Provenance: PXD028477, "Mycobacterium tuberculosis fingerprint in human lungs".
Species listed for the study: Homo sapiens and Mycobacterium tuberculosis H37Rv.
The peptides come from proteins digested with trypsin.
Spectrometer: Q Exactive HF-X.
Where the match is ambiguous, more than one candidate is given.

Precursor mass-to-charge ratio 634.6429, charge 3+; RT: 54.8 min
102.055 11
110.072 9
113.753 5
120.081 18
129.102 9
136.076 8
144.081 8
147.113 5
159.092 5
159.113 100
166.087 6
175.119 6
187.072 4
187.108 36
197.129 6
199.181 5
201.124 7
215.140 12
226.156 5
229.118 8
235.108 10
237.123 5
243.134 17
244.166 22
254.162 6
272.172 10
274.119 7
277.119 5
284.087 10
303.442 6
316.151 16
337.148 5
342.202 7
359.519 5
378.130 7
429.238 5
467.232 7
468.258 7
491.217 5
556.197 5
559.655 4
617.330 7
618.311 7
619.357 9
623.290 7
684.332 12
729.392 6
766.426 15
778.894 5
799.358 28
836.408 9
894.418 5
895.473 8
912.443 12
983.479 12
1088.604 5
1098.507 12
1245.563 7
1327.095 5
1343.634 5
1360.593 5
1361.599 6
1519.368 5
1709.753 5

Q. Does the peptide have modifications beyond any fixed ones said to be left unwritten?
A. No, none to report.

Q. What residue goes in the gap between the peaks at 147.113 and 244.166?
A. With a residue mass of 97.053, proline (P) matches the gap of 97.053.

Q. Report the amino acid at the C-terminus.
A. Lysine, i.e. K.

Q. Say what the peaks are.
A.
| m/z | ion |
|---|---|
| 147.113 | y1 +K |
| 244.166 | y2 +P |
| 468.258 | y4 +SH |
| 684.332 | y6 +TD |
| 799.358 | y7 +D |
| 912.443 | y8 +L |
| 983.479 | y9 +A |
| 1098.507 | y10 +D |
| 623.290 | y11++ +F |
| 1360.593 | y12 +D |
| 187.108 | b2 +SV |
| 316.151 | b3 +E |
| 429.238 | b4 +L |
| 129.102 | y1-H2O |
| 226.156 | y2-H2O |
| 159.113 | a2 |
| 187.072 | int(DA) |
| 201.124 | int(VE-CO) |
| 215.140 | int(EL-CO) |
| 229.118 | int(VE) |
| 243.134 | int(EL) |
| 342.202 | int(VEL) |
| 378.130 | int(DFD) |
| 491.217 | int(IDFD) |
| 102.055 | immonium E |
| 110.072 | immonium H |
| 120.081 | immonium F |
| 1361.599 | y12 M+1 |

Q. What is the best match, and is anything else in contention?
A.
  SVELIDFDALDTDSHPK | confident

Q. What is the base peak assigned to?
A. The peak at m/z 159.113 is a2: the first 2 residues (SV), charge 1+, minus CO.